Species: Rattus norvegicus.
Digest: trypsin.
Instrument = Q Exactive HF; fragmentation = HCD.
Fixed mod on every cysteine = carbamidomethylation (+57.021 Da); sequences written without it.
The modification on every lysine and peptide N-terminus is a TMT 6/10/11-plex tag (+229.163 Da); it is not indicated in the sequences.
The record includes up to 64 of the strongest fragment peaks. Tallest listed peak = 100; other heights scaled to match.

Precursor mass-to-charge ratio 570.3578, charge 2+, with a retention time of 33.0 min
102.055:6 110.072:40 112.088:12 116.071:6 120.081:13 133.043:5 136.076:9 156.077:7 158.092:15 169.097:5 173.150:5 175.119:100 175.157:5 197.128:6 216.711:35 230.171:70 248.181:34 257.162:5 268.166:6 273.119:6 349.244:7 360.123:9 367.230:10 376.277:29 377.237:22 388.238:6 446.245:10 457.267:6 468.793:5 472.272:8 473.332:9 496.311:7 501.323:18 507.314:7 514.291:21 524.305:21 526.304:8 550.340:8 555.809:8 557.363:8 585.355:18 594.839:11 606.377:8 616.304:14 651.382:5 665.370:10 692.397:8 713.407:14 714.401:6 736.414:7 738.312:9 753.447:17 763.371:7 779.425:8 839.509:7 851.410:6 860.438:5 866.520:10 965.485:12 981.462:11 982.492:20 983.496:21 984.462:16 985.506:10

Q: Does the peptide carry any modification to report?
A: No modifications to list.

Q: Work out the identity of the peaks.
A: y1 at 175.119 | whole tag at 230.171 | b4 at 585.355 | b6 at 753.447 | y1-NH3 at 158.092 | imm. R-NH3 at 112.088 | b7 at 866.520 | b3 at 472.272 | a4 at 557.363 | y8 at 839.509 | b6-NH3 at 736.414 | y2-NH3 at 257.162

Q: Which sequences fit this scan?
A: AGNIPALVR [almost certain]

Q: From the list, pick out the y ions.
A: y1 and y8.